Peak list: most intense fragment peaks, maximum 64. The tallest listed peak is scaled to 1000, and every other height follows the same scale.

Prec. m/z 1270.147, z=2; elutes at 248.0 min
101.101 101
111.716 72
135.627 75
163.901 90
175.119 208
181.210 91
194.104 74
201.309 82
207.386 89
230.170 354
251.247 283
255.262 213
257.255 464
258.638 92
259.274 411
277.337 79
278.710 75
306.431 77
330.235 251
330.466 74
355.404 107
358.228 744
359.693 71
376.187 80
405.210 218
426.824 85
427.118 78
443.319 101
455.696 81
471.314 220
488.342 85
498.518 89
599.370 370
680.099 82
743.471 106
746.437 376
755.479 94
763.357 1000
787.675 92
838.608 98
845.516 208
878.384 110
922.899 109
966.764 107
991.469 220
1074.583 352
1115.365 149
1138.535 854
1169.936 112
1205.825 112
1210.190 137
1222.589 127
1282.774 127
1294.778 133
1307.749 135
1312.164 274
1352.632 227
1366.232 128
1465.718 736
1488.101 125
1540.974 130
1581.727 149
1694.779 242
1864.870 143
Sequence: [+229.1629]-QIQFVNDIVDFLDVGSDETR
Confidence: almost certain
Modified residues: a TMT 6/10/11-plex tag on the N-terminus
Monoisotopic mass: 2538.2805 Da
Matched intensity: 55%
Bonds covered: 13 of 19
Organism: Mytilus galloprovincialis
Observed mass: 2538.279 Da
Residues the ladder does not order: N6-D7, V9-D10, V14-D17, E18-T19
Annotated peaks:
- y1 +R, 175.119
- y3 +ET, 405.210
- y7, 763.357
- y8 +D, 878.384
- y9 +L, 991.469
- y10 +F, 1138.535
- y12 +VD, 1352.632
- y13 +I, 1465.718
- y15 +ND, 1694.779
- b1 +[+229.1629]-Q, 358.228
- b2 +I, 471.314
- b3 +Q, 599.370
- b4 +F, 746.437
- b5 +V, 845.516
- b7 +ND, 1074.583
- a1, 330.235
- a2, 443.319
- int DFL, 376.187
- intact tag, 230.170

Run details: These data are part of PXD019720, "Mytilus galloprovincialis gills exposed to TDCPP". Origin (species): Mytilus galloprovincialis. Digestion of the proteins employed trypsin. Data acquired on LTQ Orbitrap Elite.